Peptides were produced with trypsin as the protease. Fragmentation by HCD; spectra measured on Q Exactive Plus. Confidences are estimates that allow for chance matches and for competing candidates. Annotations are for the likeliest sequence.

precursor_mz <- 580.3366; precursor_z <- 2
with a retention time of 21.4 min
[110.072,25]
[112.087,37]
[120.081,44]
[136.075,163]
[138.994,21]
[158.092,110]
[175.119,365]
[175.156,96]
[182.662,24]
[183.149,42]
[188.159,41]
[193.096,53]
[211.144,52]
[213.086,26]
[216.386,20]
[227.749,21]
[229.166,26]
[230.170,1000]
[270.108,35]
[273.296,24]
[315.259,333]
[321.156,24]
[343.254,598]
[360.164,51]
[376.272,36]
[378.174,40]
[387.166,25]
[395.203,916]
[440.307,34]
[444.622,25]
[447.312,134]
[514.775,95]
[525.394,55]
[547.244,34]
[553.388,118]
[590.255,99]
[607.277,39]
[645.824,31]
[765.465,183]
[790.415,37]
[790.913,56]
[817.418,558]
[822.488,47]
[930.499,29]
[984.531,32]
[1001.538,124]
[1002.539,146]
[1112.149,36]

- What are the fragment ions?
  175.12 (y1 +R) | 395.20 (y3 +GY) | 607.28 (y5 +PD) | 817.42 (y7 +PL) | 343.25 (b1 +[TMT6plex]-L) | 440.31 (b2 +P) | 553.39 (b3 +L) | 765.47 (b5 +PD) | 822.49 (b6 +G) | 158.09 (y1-NH3) | 321.16 (y2-NH3) | 378.17 (y3-NH3) | 590.26 (y5-NH3) | 315.26 (a1) | 525.39 (a3) | 183.15 (int(PL-CO)) | 211.14 (int(PL)) | 213.09 (int(PD)) | 270.11 (int(PDG)) | 112.09 (imm. R-NH3) | 136.08 (imm. Y) | 230.17 (cleaved tag)

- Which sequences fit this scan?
  [TMT6plex]-LPLPDGYR
ID confidence: confident, 99%

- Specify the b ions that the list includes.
  b1, b2, b3, b5 and b6.

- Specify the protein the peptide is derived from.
  Leucyl aminopeptidase (EKJ_10780, A0A3T1CGX7), residues 378 to 385 (not unique: other genes encoding it, 1).

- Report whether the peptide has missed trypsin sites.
  There are none.

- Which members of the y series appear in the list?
  y1, y3, y5 and y7.